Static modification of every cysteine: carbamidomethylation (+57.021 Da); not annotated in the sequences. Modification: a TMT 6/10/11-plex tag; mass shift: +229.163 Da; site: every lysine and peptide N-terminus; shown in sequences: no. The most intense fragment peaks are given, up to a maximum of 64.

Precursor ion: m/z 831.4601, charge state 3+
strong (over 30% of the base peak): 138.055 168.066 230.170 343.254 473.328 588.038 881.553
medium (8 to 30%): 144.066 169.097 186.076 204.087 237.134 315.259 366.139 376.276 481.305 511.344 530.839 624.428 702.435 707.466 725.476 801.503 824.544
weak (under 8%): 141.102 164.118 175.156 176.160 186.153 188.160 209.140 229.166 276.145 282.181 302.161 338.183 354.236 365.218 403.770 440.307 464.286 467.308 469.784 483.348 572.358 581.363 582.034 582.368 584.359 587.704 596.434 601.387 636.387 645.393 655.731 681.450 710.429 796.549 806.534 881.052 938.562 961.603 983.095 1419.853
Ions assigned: oxonium HexNAc fragment = 138.055; internal PA-CO = 141.102; oxonium HexNAc fragment = 144.066; oxonium HexNAc-2H2O = 168.066; internal PA = 169.097; oxonium HexNAc-H2O = 186.076; oxonium HexNAc = 204.087; internal VH-CO = 209.140; cleaved tag = 230.170; internal VH = 237.134; internal PAL = 282.181; a1 = 315.259; internal TVH = 338.183; b1 = 343.254; oxonium HexHexNAc = 366.139; y1 = 376.276; b2 = 440.307; y6²⁺ = 469.784; y2 = 473.328; b7²⁺ = 481.305; a3 = 483.348; b3 = 511.344; b8²⁺ = 530.839; b9-H2O²⁺ = 572.358; b9²⁺ = 581.363; y3-NH3 = 584.359; Y0³⁺ = 588.038; a4 = 596.434; y3 = 601.387; b4 = 624.428; b10-H2O²⁺ = 636.387; b10²⁺ = 645.393; Y1³⁺ = 655.731; y4 = 702.435; b5-H2O = 707.466; y11²⁺ = 710.429; b5 = 725.476; a6 = 796.549; y5 = 801.503; b6-H2O = 806.534; b6 = 824.544; Y0²⁺ = 881.553; y6 = 938.562; b7 = 961.603; Y1²⁺ = 983.095; y11 = 1419.853
Suggested sequence: LPALTVHVTQPK with O-linked sugar of composition HexNAc2Hex2 (+730.264 Da) (unlocalised)
Certainty: 90%
Lower-ranked matches: -

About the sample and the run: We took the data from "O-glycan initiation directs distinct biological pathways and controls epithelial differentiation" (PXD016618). Sample origin: Homo sapiens. The sample: run type: fraction series; strain: HaCaT; material: keratinocyte cell line; extract: Jacalin lectin enriched desialylated O-glycopeptides; method: TMT10plex, Orbitrap Fusion, HCD/ETD; mixed conditions: wild type, GALNT1 knockout, GALNT2 knockout, GALNT3 knockout (three clones each); fraction: high pH fraction 7. enzyme=trypsin.